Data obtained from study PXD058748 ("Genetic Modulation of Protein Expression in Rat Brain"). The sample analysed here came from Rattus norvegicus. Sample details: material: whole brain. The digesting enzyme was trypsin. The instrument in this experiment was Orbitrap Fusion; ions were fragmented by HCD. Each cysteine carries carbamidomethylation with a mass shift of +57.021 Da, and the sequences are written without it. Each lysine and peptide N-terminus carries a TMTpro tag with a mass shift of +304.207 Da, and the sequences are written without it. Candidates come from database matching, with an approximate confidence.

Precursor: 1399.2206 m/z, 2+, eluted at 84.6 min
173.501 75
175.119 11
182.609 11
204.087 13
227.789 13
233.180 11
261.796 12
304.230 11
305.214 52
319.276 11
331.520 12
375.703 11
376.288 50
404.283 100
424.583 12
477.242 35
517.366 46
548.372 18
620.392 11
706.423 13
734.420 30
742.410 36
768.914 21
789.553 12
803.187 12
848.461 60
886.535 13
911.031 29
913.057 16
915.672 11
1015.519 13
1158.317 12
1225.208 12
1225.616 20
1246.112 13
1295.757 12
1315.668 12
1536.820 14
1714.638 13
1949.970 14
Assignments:
y1	175.119
y5	477.242
y12	1225.616
y19	1949.970
b1	404.283
b2	517.366
b4	734.420
b5	848.461
a1	376.288
a4	706.423
whole tag	305.214
Suggested sequence: VLGCNPGPMTLQGTNTYLVGTGSR
Certainty: 90%
Modifications: only the fixed ones
Matched intensity: 48%
Cleavages seen: 7 of 23
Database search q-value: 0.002
Taxon: Rattus norvegicus
Precursor neutral mass: 2796.427 Da
Residues the ladder does not order: G3-C4, P6-Q12, G13-V19, G20-S23